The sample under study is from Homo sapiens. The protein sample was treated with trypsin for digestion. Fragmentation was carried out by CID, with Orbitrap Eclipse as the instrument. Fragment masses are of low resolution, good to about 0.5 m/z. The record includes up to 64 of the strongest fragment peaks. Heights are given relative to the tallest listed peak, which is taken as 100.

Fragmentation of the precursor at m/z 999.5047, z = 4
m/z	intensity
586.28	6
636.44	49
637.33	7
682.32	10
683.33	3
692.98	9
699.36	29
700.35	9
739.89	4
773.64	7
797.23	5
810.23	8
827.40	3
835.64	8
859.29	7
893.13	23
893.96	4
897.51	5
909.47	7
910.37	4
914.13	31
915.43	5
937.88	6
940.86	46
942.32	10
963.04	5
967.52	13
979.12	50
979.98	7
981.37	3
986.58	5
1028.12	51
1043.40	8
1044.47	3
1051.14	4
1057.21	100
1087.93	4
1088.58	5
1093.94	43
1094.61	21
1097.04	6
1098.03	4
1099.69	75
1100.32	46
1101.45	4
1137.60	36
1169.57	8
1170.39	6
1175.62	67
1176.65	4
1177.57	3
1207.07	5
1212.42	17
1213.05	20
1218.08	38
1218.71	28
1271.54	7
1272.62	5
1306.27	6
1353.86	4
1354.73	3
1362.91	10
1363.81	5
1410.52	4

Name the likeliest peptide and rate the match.
* [Acetyl]-STIQNLQSFDPFADATK[TMTpro]GDDLLPAGTEDYIHIR: 99%

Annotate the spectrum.
y11 1271.54, y11^2+ 636.44, y12^2+ +L 692.98, y16^2+ 893.13, y20^3+ 835.64, y23^3+ +PFA 940.86, y24^3+ +D 979.12, y25^3+ +F 1028.12, y26^3+ +S 1057.21, y27^3+ +Q 1099.69, y28^3+ +L 1137.60, y29^3+ +N 1175.62, y30^3+ +Q 1218.08, b5 586.28, b6 +L 699.36, b7 +Q 827.40, b21^2+ 1306.27, b22^2+ +L 1362.91, b6-NH3 682.32, b8-NH3 897.51, b6 13C 700.35, y11 13C 1272.62

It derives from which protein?
Eukaryotic translation initiation factor 1b (EIF1B, O60739), residues 2 to 34.